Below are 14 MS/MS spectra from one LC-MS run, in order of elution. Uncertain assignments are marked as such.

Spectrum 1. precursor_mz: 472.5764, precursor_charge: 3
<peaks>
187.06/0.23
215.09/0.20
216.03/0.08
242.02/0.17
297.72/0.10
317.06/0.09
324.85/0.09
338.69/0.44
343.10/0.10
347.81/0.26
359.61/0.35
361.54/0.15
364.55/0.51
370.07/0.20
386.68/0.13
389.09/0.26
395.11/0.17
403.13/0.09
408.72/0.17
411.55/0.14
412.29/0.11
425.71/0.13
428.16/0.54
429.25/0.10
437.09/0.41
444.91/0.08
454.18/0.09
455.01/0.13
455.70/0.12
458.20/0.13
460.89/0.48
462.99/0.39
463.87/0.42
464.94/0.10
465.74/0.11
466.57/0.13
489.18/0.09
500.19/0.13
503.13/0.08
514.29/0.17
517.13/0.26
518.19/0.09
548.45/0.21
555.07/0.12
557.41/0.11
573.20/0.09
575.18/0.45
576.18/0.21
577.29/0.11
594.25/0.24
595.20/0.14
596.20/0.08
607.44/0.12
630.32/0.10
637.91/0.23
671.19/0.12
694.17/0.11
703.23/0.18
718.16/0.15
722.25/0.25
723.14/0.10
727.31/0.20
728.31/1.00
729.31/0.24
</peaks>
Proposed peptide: HLSLGSVQMCGVGK, probability 35% / something unlisted, probability 65%
Peak identities: b7-H2O++ = 338.69, b7++ = 347.81, y7++ = 361.54, y5 = 462.99, b11++ = 557.41, y6 = 594.25, y7 = 722.25, y7 13C = 723.14

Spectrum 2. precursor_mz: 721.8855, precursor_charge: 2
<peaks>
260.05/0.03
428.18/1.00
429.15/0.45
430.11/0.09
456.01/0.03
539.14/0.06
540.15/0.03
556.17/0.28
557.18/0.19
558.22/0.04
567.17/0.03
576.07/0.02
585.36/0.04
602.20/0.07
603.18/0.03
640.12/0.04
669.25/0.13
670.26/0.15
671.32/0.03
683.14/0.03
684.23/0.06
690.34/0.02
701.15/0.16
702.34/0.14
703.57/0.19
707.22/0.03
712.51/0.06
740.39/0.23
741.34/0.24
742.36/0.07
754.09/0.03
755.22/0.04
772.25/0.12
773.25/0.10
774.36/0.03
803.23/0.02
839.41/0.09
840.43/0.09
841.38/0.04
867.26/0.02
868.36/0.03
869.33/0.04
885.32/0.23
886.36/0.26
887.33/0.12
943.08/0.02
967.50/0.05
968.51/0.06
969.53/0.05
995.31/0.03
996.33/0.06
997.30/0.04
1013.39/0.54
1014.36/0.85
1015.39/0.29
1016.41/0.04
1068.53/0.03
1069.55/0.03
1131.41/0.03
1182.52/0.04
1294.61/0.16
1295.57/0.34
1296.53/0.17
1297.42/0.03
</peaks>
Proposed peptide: GDVTTQVALQ[Deamidated]PALK at M+1, probability 75% / GDVTTQ[Deamidated]VALQPALK at M+1, probability 10% / something unlisted, probability 15%
Peak identities (top candidate): y2 = 260.05, y4 = 428.18, b5-H2O = 456.01, y5-H2O = 539.14, y5 = 557.18, y5 13C = 558.22, b6 = 602.20, b6 13C = 603.18, y6 = 670.26, y6 13C = 671.32, b7-H2O = 683.14, b7-NH3 = 684.23, b7 = 701.15, y7 = 741.34, y7 13C = 742.36, b8-NH3 = 755.22, b8 = 772.25, y8 = 840.43, y8 13C = 841.38, b9-H2O = 867.26, b9-NH3 = 868.36, b9 = 885.32, y9 = 968.51, b10-H2O = 996.33, b10 = 1014.36, b10 13C = 1015.39, b12 = 1182.52, b13 = 1295.57, b13 13C = 1296.53

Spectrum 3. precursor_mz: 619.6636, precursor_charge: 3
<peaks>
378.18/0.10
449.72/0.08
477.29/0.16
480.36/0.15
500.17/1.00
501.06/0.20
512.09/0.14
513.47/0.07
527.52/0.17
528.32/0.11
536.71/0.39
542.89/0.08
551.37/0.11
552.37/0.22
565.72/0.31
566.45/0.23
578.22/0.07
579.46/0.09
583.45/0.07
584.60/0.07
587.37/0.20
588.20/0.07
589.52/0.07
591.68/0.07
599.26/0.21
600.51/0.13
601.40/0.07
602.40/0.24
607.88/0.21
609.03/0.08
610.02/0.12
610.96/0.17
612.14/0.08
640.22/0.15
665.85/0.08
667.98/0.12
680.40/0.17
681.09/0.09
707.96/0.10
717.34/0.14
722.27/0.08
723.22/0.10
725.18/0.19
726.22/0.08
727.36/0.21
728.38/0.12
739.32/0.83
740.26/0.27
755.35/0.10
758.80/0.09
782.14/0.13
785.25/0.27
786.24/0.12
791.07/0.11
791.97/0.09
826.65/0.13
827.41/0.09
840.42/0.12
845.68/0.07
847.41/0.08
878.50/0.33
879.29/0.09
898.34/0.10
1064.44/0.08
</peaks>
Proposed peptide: unknown

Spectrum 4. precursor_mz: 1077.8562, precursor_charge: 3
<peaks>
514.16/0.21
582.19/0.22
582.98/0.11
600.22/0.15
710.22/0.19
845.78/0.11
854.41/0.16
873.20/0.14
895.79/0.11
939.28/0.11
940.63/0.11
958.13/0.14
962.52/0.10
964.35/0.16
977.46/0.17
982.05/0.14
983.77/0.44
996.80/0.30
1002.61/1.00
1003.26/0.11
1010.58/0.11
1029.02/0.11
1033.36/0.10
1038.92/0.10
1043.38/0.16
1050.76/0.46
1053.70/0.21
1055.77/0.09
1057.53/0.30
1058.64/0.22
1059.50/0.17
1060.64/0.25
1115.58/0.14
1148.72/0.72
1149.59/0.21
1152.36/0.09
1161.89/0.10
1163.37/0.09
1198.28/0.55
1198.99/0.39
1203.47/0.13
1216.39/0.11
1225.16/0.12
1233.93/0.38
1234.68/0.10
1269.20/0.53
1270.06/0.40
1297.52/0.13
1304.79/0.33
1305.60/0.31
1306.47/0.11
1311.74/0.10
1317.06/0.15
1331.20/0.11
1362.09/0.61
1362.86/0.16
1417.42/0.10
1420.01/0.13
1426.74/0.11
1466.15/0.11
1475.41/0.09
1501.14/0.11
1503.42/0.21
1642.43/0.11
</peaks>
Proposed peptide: LLGPQNAAAVFQAQNSDVQDSPQHNPEQAR at M+1, probability 35% / LLGPQN[Deamidated]AAAVFQAQNSDVQDSPQHNPEQAR, probability 25% / LLGPQNAAAVFQ[Deamidated]AQNSDVQDSPQHNPEQAR, probability 10% / LLGPQNAAAVFQAQN[Deamidated]SDVQDSPQHNPEQAR, probability 5% / something unlisted, probability 25%
Peak identities (top candidate): y10++ or y5-H2O = 582.19, y5 = 600.22, y15++ or b17-H2O++ = 854.41, y8-NH3 = 962.52, y20++ = 1148.72, y10 = 1163.37, y21++ = 1198.28, y22++ = 1233.93, y23++ = 1269.20, y24++ = 1304.79, y25++ = 1362.09

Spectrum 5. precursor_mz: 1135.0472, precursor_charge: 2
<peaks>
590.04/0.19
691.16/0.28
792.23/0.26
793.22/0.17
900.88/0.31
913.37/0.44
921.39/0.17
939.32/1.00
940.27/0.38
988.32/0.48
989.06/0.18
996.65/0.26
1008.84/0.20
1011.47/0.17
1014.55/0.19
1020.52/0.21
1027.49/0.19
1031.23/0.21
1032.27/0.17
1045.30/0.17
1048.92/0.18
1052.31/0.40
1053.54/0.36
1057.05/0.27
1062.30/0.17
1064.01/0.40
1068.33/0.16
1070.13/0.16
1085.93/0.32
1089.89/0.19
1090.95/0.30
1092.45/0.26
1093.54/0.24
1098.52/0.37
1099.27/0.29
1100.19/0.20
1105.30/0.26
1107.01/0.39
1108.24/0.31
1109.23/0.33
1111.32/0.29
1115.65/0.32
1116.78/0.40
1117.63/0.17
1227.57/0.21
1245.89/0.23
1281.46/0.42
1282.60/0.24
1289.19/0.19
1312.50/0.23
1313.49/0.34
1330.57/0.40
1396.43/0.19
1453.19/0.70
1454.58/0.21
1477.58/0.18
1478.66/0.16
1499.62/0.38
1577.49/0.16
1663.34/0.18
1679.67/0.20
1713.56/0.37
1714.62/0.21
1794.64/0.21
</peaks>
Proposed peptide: IVNDNPYGN[Deamidated]GTAIFTTN[Deamidated]GATAR, probability 80% / something unlisted, probability 20%
Peak identities: y6 = 590.04, y7 = 691.16, y8 = 792.23, y8 13C = 793.22, y9 = 939.32, y9 13C = 940.27, b9 = 988.32, b10 = 1045.30, y10 = 1052.31, y13 = 1281.46, y13 13C = 1282.60, b13-H2O = 1312.50, b13-NH3 = 1313.49, b13 = 1330.57, y14 = 1396.43, b14 = 1477.58, b14 13C = 1478.66, b16 = 1679.67, y17 = 1713.56, y17 13C = 1714.62, b17 = 1794.64

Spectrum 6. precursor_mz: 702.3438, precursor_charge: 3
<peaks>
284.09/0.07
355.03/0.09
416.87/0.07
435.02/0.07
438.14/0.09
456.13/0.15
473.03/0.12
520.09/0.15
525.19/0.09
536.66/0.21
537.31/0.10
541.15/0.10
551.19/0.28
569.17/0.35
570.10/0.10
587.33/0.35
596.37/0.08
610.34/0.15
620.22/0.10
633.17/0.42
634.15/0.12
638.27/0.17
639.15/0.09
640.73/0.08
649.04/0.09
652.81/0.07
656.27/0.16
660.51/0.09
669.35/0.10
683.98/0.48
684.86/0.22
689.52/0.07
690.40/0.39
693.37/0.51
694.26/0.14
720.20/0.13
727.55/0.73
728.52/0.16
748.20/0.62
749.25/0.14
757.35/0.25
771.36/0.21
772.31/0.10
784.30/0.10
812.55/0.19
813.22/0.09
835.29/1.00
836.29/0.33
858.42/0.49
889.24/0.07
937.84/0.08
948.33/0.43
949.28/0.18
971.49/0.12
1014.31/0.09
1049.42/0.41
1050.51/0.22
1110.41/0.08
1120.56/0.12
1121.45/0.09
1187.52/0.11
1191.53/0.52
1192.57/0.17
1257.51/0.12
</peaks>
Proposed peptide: ETSYGLSFFKPQPGNFER at M+1, probability 90%
Mods: none
Theoretical neutral mass: 2103.0062 Da
Backbone bonds with an ion: 9 of 17
Peak identities: y8++ = 473.03, y10++ = 610.34, y11++ = 683.98, b12++ = 693.37, y12++ = 727.55, y13++ = 784.30, y14++ = 812.55, y16++ = 937.84, b11 = 1257.51

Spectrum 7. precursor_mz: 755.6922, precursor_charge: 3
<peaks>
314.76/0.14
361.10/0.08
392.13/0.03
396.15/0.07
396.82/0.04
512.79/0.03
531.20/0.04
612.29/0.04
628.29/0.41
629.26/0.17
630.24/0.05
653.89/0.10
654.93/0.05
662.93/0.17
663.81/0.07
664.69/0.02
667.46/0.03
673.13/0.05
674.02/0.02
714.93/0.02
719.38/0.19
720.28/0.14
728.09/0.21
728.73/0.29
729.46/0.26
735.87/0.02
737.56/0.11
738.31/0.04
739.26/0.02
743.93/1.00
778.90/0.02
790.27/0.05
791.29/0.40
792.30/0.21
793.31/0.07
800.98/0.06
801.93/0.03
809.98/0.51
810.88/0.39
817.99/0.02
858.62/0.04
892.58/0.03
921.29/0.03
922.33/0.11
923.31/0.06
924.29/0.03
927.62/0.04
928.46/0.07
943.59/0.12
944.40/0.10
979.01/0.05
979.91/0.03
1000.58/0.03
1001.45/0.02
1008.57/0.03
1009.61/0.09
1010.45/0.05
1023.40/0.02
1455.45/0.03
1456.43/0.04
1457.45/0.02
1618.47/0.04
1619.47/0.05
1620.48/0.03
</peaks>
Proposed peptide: none found

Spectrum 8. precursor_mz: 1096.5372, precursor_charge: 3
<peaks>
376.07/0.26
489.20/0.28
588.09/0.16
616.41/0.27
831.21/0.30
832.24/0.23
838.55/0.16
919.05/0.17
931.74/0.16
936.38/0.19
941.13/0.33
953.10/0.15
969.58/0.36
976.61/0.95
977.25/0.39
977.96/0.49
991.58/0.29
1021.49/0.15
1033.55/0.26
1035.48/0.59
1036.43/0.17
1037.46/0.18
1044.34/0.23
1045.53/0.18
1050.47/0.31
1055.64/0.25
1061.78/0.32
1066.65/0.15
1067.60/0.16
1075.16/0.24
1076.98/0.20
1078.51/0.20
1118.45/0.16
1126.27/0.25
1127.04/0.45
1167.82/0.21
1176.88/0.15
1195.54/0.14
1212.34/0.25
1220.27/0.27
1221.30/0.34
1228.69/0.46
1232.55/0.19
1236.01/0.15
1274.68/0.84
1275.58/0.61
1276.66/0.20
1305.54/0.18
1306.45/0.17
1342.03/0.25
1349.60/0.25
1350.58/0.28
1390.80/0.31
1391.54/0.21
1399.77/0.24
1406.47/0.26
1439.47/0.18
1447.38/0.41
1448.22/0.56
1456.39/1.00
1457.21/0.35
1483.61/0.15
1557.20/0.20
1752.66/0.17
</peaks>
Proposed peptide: LNDHFPLVVWQTGSGTQTNM[Oxidation]NVNEVISNR at M+1, probability 85% / something unlisted, probability 15%
Mods: oxidation on M20
Theoretical neutral mass: 3285.5837 Da
Backbone bonds with an ion: 14 of 28
Peak identities: y3 = 376.07, y4 = 489.20, y5 = 588.09, y7 = 831.21, y17++ = 919.05, b8 = 936.38, b17++ = 941.13, y18++ = 969.58, b18++ = 991.58, y19++ = 1033.55, b9 = 1035.48, b9 13C = 1036.43, y9 = 1044.34, y9 13C = 1045.53, y20++ = 1126.27, b10 = 1221.30, b22++ = 1228.69, y11 = 1305.54, y11 13C = 1306.45, b11 = 1349.60, b24++ = 1350.58, b25-H2O++ = 1390.80, b25++ = 1399.77, y12 = 1406.47, b26-H2O++ = 1447.38, b26++ = 1456.39, b28++ = 1557.20, b16 = 1752.66

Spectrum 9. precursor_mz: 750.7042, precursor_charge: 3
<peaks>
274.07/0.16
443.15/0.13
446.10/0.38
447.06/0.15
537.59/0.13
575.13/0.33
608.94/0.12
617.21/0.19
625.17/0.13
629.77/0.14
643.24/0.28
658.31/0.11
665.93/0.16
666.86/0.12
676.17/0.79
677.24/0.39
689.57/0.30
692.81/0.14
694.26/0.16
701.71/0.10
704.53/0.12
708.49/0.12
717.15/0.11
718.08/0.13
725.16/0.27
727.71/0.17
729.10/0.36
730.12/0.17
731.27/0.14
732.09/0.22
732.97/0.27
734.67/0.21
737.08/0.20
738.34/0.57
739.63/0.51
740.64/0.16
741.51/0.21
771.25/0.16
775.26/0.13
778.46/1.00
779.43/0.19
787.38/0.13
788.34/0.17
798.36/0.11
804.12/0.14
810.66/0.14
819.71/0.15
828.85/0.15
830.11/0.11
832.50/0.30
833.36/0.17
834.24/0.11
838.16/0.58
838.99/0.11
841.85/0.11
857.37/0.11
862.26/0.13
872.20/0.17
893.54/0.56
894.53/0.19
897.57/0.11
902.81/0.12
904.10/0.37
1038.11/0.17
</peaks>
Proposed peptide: N[Deamidated]DVITVQTPAFAESVTEGDVR at M+1, probability 90%
Mods: deamidation on N1
Theoretical neutral mass: 2248.0859 Da
Backbone bonds with an ion: 12 of 20
Peak identities: y2 = 274.07, b4 = 443.15, y4 = 446.10, y4 13C = 447.06, y5 = 575.13, b6-H2O = 625.17, b12++ = 629.77, b6 = 643.24, y6 = 676.17, y6 13C = 677.24, y13++ = 689.57, b13++ = 694.26, b14++ = 738.34, y14++ = 739.63, b7 = 771.25, y7 = 775.26, b15-H2O++ = 778.46, b15++ = 787.38, y15++ = 804.12, b16++ = 838.16, y8 = 862.26, b8 = 872.20, b17-H2O++ = 893.54, y17++ = 904.10, b20++ = 1038.11

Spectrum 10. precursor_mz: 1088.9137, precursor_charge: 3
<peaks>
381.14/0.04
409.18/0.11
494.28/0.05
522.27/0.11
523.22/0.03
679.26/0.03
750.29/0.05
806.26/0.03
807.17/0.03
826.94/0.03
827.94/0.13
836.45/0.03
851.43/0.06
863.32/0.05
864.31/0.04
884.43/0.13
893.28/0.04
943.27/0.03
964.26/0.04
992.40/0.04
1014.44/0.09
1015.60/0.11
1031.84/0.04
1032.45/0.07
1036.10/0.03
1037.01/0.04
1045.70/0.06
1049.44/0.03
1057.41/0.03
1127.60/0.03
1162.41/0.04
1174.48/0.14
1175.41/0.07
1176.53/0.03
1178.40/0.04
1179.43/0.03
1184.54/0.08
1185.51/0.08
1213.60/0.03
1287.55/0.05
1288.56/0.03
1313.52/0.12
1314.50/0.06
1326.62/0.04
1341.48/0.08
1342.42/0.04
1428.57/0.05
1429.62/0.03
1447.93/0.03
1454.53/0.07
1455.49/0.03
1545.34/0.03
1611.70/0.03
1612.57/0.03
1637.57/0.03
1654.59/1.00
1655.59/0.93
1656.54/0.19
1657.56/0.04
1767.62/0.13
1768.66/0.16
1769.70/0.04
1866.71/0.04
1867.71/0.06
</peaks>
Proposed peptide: no reliable match

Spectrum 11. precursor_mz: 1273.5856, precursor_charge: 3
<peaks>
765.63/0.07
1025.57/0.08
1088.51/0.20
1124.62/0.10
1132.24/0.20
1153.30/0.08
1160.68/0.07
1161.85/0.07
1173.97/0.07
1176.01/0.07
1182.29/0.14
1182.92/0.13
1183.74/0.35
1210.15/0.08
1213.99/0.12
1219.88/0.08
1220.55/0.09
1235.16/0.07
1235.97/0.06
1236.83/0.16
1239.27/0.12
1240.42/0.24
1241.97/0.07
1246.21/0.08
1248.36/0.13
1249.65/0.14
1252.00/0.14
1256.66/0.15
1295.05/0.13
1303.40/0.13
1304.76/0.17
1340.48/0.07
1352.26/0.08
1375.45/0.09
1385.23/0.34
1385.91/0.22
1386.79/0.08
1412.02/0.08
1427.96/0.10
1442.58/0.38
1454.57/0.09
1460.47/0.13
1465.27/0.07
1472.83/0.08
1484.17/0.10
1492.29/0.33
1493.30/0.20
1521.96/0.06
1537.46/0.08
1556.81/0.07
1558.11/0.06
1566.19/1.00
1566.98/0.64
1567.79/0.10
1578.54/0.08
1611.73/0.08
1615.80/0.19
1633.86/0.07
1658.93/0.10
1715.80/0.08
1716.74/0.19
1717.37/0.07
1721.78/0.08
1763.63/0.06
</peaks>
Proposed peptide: SGQNN[Deamidated]SVFTLYELTSGEDTEDEEFHGLDEATLLR at M+1, probability 55% / SGQ[Deamidated]NNSVFTLYELTSGEDTEDEEFHGLDEATLLR at M+1, probability 30% / something unlisted, probability 15%
Peak identities (top candidate): y13++ = 765.63, y19++ = 1088.51, y10 = 1124.62, y20++ = 1132.24, y21++ or y31+++ = 1182.92, y22++ = 1239.27, y23++ = 1303.40, y24++ = 1385.23, b13 = 1454.57, y26++ = 1492.29, y27-H2O++ = 1556.81, y27++ = 1566.19, y29++ or b30++ = 1658.93, y30++ = 1716.74

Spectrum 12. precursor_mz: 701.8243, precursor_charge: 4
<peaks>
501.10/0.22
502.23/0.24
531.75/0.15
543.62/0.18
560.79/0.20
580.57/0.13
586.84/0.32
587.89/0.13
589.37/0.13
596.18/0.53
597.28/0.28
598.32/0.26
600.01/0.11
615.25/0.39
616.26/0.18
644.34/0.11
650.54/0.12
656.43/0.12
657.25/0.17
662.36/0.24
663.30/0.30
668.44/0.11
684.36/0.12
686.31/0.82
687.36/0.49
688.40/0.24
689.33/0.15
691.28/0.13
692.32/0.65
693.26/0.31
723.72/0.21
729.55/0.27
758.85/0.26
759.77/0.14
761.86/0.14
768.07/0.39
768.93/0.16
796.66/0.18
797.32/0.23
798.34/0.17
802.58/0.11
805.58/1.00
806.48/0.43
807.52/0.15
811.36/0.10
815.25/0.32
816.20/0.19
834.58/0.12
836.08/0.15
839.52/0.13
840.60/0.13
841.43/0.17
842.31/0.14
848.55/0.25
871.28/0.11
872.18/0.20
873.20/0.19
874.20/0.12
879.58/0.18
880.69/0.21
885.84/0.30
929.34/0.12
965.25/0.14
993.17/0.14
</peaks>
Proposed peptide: EGYCFSEVLQNMCQIGSSNRNPVTK, probability 30% / something unlisted, probability 70%
Peak identities: y11++ = 586.84, b12-H2O++ = 692.32, y14++ = 768.07

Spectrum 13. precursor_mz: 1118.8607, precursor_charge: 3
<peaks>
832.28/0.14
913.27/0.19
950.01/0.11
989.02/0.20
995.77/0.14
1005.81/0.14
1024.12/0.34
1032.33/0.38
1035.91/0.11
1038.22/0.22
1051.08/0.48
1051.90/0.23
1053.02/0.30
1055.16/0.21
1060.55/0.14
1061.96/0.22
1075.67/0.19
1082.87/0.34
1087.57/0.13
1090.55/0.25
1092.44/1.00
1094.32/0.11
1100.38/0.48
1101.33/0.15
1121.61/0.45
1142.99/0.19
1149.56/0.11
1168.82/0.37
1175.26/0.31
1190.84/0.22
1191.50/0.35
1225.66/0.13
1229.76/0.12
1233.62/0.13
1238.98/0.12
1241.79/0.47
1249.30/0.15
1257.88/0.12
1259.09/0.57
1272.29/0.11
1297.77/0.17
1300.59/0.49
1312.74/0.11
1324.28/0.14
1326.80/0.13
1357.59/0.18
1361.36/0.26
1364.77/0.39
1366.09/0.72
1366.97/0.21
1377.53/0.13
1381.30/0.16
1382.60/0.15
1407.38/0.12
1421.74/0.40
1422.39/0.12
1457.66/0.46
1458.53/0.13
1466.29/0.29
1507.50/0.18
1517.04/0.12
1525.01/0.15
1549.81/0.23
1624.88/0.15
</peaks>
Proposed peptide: GPENLHYDQGC[Carbamidomethyl]QTSRTKMTGSAPPPSPTPNK at M+1, probability 35% / something unlisted, probability 65%
Peak identities: y28+++ = 1024.12, y11 = 1092.44, y12 = 1149.56, b21++ = 1175.26, y13-NH3 = 1233.62, b23++ = 1259.09, y24++ = 1272.29, b12-NH3 = 1382.60, y26++ = 1422.39

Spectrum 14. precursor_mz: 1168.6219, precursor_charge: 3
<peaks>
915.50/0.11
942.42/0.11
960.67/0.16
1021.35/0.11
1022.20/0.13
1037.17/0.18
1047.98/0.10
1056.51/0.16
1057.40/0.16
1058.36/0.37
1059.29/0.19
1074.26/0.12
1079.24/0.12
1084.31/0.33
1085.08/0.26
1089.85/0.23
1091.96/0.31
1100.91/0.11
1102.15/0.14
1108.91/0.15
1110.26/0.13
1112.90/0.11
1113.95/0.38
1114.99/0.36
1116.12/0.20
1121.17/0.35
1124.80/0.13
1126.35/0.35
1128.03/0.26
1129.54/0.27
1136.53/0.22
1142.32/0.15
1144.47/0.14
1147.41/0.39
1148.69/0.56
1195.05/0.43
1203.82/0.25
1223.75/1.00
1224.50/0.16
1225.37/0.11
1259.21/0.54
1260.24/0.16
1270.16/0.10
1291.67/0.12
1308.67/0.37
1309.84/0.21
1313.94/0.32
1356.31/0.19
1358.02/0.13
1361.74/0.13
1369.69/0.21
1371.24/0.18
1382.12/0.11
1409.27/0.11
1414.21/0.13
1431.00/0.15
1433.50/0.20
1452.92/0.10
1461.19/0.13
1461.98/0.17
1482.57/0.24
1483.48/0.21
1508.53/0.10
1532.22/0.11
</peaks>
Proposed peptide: AEQLVVTFVAGYIAGVFCAIVSHPADSVVSVLNK, probability 90%
Mods: none
Theoretical neutral mass: 3502.8534 Da
Precursor error: -2.7 ppm
Backbone bonds with an ion: 8 of 33
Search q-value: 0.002
Peak identities: y9 = 960.67, y21++ = 1057.40, y22++ = 1113.95, y23++ = 1195.05, y24++ = 1223.75, y25++ = 1259.21, y26++ = 1308.67, y29++ = 1482.57

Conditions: The digesting enzyme was trypsin. Dissociation method: CID. The fragment scans are low resolution (about ±0.5 m/z).